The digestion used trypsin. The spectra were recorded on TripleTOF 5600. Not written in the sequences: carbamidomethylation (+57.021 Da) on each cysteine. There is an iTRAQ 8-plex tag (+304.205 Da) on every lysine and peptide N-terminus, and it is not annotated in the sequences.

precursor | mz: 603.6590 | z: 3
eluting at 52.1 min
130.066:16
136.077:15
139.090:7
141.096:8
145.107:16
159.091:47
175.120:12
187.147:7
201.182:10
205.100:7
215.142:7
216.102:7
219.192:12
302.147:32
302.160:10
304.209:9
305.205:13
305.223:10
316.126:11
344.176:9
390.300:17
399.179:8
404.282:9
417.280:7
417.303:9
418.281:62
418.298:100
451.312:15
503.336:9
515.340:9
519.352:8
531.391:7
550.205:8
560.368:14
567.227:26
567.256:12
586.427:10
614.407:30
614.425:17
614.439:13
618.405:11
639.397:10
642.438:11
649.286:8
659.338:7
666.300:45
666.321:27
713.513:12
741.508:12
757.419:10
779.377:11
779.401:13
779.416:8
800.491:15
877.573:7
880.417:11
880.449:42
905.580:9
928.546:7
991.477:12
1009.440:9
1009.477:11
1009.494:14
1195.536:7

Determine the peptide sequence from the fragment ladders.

The neutral mass is 1807.955 Da for the 3+ precursor at m/z 603.6590.

y ions, from the C-terminus, starting at water plus a proton (19.018):
y1 175.120: +156.102 = R
y ion 567.227: +392.107 = residues left unassigned
y ion 666.300: +99.073 = V
y ion 779.401: +113.101 = L/I
y ion 880.449: +101.048 = T
y ion 1009.477: +129.028 = E
The last y ion falls 799.49 short of MH+, which corresponds to residues left unassigned

Reading the b ions from the N-terminus, with a proton (1.007) as the start:
b1 418.298: +417.291 = L/I with the terminal +304.21
b2 515.340: +97.042 = P
b3 614.425: +99.085 = V
b4 800.491: +186.066 = W

Combined: LPVWETLV[392.107 Da]R. These steps give only the mass of each gap. Any L could be I.

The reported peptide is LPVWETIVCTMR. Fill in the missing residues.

392.107 Da is C[Carbamidomethyl]TM, whose residues add up to 392.119.
Calculated mass 1807.963 Da; observed 1807.955 Da.

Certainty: 99%
Identified fragments:
159.091: Imm-W
175.120: y1
390.300: a1
418.298: b1
515.340: b2
550.205: y4-17
567.227: y4
586.427: a3
614.425: b3
649.286: y5-17
666.300: y5
779.401: y6
800.491: b4
880.449: y7
991.477: y8-18
1009.477: y8